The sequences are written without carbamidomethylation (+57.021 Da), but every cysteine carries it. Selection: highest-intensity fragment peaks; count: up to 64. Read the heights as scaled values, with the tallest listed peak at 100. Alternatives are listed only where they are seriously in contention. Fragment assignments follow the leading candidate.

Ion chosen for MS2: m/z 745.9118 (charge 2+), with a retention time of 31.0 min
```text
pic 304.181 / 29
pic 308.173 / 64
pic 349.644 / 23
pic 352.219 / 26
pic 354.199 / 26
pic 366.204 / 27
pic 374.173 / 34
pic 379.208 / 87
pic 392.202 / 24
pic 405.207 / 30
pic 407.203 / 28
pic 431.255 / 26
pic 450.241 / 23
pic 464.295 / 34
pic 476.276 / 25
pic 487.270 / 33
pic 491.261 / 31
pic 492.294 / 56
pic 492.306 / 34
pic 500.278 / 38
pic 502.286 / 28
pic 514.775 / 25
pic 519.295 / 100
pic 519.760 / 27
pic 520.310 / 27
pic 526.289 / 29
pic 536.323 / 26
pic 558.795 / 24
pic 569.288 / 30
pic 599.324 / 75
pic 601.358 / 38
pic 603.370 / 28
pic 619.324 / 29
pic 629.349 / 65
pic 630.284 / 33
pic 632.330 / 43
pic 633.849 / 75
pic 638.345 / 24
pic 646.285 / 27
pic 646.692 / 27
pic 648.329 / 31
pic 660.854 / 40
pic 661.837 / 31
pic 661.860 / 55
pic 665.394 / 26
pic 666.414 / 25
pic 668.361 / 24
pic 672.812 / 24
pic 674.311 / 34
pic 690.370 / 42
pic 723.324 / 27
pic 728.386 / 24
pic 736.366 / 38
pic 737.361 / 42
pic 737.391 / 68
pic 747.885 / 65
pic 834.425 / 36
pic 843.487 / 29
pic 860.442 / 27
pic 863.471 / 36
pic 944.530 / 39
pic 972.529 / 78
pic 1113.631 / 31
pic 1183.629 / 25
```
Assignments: 308.173 = b(3), 379.208 = b(4), 405.207 = y(3)-NH3, 464.295 = a(5), 491.261 = y(8)-H2O++, 492.294 = b(5), 519.295 = y(4), 526.289 = b(10)-H2O++, 599.324 = b(11)++, 601.358 = a(6), 629.349 = b(6), 648.329 = y(5), 660.854 = y(11)++, 737.391 = precursor-NH3++, 843.487 = b(8), 944.530 = a(9), 972.529 = b(9)
Best candidate: IGHALHTLEPQFK
Probability: 99%
Modifications: none | Molecular formula: C69H107N19O18 | Calculated mass: 1489.8041 Da | Explained intensity: 38% | Neutral mass: 1489.809 Da | Order taken from the database: I1-G2, T7-L8, P10-Q11, F12-K13

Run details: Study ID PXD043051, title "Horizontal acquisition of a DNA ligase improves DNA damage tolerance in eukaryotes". The material is from Adineta vaga. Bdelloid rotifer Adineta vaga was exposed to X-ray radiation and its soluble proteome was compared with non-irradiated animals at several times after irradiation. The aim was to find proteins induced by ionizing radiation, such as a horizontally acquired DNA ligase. Recorded for this sample: material: whole animal soluble protein extract. The peptides result from digestion with trypsin. The peptides were measured on timsTOF Pro.